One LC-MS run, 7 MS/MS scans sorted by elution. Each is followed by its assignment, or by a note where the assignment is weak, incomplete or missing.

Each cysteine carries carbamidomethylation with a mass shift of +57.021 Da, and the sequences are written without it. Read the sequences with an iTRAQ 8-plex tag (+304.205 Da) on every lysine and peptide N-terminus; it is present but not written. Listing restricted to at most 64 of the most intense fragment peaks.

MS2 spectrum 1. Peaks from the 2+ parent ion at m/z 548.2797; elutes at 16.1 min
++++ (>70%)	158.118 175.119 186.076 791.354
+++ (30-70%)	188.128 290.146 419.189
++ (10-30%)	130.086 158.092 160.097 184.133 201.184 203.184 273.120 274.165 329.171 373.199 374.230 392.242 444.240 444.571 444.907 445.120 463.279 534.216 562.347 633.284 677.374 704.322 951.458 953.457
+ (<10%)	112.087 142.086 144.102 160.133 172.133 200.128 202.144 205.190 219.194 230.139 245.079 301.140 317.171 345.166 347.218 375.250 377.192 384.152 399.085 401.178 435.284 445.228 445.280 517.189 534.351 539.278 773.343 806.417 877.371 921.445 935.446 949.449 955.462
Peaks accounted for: y1 = 175.119, y2 = 290.146, y3 = 419.189, y4 = 534.216, y5 = 633.284, y6 = 704.322, b1 = 392.242, b2 = 463.279, b3 = 562.347, b4 = 677.374, b5 = 806.417, b6 = 921.445, y1-17 = 158.092, y2-17 = 273.120, y3-18 = 401.178, y4-17 = 517.189, a2 = 435.284, a3 = 534.351, precursor-18^2 = 539.278, immonium R-17 = 112.087
Interpretation: SAVDEDR
Match confidence: firm

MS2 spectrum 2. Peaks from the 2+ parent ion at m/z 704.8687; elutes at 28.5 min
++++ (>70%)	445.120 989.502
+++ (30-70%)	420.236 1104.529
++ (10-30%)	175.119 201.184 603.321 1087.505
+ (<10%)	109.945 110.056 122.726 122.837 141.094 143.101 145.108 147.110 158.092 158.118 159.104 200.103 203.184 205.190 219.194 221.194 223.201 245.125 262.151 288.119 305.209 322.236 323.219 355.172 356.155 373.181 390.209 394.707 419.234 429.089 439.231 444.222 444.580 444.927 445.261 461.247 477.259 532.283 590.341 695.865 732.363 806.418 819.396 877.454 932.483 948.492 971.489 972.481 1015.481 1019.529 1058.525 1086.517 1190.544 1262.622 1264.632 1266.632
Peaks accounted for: y1 = 175.119, y2 = 262.151, y3 = 390.209, y4 = 461.247, y5 = 532.283, y6 = 603.321, y7 = 732.363, y8 = 819.396, y9 = 932.483, y10 = 989.502, b1 = 420.236, b2 = 477.259, b3 = 590.341, b5 = 806.418, b6 = 877.454, b7 = 948.492, b8 = 1019.529, y1-17 = 158.092, y2-17 = 245.125, y3-17 = 373.181, y4-17 = 444.222, y10-18 = 971.489, y10-17 = 972.481, precursor-18^2 = 695.865, internal AQ = 200.103, internal SEA = 288.119, whole tag = 305.209
Interpretation: DGLSEAAAQSR
Match confidence: firm

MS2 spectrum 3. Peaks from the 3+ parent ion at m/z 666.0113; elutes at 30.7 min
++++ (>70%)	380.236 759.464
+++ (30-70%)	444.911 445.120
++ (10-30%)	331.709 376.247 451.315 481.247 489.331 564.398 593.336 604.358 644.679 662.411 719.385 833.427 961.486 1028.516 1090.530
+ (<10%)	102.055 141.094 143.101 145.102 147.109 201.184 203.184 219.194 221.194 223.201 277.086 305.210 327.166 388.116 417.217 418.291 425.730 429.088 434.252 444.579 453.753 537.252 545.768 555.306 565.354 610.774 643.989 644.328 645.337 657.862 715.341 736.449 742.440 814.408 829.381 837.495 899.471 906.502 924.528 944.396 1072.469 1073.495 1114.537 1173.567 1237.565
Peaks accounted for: y1 = 451.315, y2 = 565.354, y3 = 662.411, y3^2 = 331.709, y4 = 759.464, y4^2 = 380.236, y5 = 906.502, y5^2 = 453.753, b1 = 376.247, b2 = 489.331, b3 = 604.358, b4 = 719.385, b5 = 833.427, b6 = 961.486, b7 = 1090.530, b8 = 1237.565, y4-17 = 742.440, b7-17 = 1073.495, b8-64 = 1173.567, precursor-64^3 = 644.679, internal EM[Oxidation] = 277.086, immonium E = 102.055, whole tag = 305.210
Interpretation: AIDDNQEM[Oxidation]PPNK
Match confidence: firm

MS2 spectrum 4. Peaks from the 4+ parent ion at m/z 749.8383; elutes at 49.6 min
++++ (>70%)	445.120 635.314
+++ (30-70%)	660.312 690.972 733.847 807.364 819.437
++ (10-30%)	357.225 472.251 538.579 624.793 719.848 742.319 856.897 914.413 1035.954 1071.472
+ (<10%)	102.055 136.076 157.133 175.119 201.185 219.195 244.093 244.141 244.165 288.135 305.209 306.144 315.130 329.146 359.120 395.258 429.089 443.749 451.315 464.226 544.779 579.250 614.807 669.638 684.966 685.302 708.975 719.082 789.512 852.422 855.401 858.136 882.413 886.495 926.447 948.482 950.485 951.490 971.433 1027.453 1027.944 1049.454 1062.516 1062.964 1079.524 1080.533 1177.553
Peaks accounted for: none made
Interpretation: no reliable match

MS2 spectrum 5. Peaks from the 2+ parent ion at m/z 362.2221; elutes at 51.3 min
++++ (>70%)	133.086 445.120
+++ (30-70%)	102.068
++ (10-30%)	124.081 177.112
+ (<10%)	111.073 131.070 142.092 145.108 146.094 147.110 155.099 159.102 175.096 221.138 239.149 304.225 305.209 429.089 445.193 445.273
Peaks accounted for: none made
Interpretation: not identified

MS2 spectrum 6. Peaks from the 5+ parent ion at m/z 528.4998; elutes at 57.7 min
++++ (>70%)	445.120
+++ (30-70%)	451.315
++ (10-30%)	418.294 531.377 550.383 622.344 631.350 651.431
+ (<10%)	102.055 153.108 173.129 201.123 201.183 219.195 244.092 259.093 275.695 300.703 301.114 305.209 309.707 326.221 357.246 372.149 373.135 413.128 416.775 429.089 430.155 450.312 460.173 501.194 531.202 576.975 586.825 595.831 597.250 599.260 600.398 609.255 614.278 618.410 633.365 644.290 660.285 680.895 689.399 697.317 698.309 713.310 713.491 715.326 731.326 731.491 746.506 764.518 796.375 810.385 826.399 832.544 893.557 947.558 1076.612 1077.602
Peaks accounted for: y1 = 451.315, y2 = 550.383, y2^2 = 275.695, y3 = 651.431, y3^2 = 326.221, y4 = 764.518, y5 = 893.557, y10^2 = 689.399, b1 = 418.294, b2 = 531.377, b3 = 618.410, b4 = 731.491, b5 = 832.544, b6 = 947.558, b7 = 1076.612, y4-18 = 746.506, b3-18 = 600.398, b4-18 = 713.491, internal IS-28 = 173.129, internal IS = 201.123, internal EN = 244.092, internal EE = 259.093, internal GNE = 301.114, internal AGNE = 372.149, internal NEE = 373.135, internal DENA = 430.155, immonium E = 102.055, whole tag = 305.209, b7 iso1 = 1077.602
Interpretation: LISLTDENALAGNEELTVK
Match confidence: firm

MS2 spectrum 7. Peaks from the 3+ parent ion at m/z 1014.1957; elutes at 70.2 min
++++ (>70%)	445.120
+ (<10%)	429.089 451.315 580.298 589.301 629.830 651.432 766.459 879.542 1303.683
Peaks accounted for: y1 = 451.315, y3 = 651.432, y4 = 766.459, y5 = 879.542, y8 = 1303.683
Interpretation: VNAEGSVDTVFSQVCTYLDSLK
Match confidence: tentative

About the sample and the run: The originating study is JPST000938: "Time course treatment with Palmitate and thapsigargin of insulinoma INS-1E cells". Species of origin: Rattus rattus. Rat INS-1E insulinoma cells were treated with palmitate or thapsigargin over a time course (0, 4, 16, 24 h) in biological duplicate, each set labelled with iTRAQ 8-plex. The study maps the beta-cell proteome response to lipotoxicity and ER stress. Sample conditions: material: INS-1E insulinoma cells; strain: INS-1E. Proteolysis: trypsin. MS/MS on LTQ Orbitrap Velos, fragmentation by HCD.